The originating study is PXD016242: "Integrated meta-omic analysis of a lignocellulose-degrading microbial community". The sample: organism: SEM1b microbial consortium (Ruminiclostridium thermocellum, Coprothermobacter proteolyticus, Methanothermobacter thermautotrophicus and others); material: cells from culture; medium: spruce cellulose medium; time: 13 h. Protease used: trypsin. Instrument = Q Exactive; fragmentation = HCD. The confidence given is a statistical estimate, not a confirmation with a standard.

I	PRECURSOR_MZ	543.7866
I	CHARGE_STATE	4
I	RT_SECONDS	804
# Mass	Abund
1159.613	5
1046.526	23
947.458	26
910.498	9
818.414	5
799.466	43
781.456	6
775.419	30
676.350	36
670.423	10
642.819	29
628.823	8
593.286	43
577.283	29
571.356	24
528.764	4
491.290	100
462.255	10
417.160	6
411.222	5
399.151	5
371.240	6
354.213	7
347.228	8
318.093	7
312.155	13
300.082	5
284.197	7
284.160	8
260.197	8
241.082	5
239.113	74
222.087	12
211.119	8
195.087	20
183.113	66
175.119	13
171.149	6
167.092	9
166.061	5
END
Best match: THPKPTHEGAEVIVVDDSIK [99%]
Mods: none; Monoisotopic mass: 2171.1222 Da; Error: -2.3 ppm; Explained intensity: 40%; Bond coverage: 10 of 19; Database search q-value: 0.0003; Protein: Fe-S oxidoreductase (COPRO5265_1239, B5Y9U8); Residues: 404-423; Neutral mass: 2171.117 Da; Order not fixed by the main ion series: T1-H2, P3-A10, I19-K20
Identified fragments: 211.12 = a(2); 239.11 = b(2); 260.20 = y(2); 300.08 = DDS-H2O internal; 318.09 = DDS internal; 347.23 = y(3); 417.16 = VDDS internal; 462.26 = y(4); 528.76 = b(10)++; 577.28 = y(5); 593.29 = b(11)++; 642.82 = b(12)++; 676.35 = y(6); 775.42 = y(7)